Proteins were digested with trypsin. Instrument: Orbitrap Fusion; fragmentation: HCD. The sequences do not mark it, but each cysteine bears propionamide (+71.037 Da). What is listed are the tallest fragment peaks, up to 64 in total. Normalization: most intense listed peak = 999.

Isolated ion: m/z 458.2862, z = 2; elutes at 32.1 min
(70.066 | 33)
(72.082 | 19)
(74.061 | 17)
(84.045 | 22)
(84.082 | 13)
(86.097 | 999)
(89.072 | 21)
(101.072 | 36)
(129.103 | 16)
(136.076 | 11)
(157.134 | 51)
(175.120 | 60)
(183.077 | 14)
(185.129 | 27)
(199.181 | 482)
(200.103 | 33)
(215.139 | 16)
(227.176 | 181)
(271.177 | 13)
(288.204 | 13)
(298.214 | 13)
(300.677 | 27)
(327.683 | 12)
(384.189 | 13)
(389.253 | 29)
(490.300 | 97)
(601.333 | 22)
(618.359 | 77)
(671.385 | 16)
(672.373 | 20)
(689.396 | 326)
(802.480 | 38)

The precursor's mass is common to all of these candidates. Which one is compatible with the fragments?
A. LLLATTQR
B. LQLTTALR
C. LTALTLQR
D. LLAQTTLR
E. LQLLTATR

D

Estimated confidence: 0.99
Peak labels: 175.120 = y1; 288.204 = y2; 389.253 = y3; 490.300 = y4; 618.359 = y5; 689.396 = y6; 802.480 = y7; 227.176 = b2; 298.214 = b3; 271.177 = y2-NH3; 601.333 = y5-NH3; 300.677 = y5-H2O^2; 671.385 = y6-H2O; 672.373 = y6-NH3; 199.181 = a2; 157.134 = internal-LA-CO; 185.129 = internal-LA; 200.103 = internal-AQ; 215.139 = internal-TL; 74.061 = imm T; 84.045 = imm Q-NH3; 86.097 = imm L/I; 101.072 = imm Q